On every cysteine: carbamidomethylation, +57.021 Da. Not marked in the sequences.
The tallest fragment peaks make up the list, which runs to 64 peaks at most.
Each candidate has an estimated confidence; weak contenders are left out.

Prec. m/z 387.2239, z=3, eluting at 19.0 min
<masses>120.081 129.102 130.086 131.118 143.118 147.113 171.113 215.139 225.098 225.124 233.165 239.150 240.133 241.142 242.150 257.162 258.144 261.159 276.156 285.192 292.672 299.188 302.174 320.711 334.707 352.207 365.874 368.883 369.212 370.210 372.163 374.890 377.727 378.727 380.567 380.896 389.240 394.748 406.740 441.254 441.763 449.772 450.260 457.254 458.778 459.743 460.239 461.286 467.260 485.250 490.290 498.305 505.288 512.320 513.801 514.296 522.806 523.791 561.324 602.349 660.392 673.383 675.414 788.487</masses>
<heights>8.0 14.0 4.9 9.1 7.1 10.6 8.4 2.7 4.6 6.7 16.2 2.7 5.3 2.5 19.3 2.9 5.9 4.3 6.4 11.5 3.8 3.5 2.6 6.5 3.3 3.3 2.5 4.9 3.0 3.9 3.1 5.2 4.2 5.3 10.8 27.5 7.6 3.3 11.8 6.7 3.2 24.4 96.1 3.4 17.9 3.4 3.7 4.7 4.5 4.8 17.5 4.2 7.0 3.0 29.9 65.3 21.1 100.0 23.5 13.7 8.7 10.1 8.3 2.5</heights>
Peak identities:
147.113,y1
461.286,y4
675.414,y6
406.740,y7²⁺
450.260,y8²⁺
523.791,y9²⁺
261.159,b2
485.250,b4
129.102,y1-H2O
130.086,y1-NH3
441.254,y8-H2O²⁺
233.165,a2
457.254,a4
120.081,imm F
Match: LFSHITSARK
Estimated confidence: 0.99
Calculated mass: 1158.6509 Da
Error: -0.9 ppm
Neutral mass: 1158.650 Da

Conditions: Sample details: run type: standard. Method used for fragmentation: HCD. The sample consists of synthetic peptides.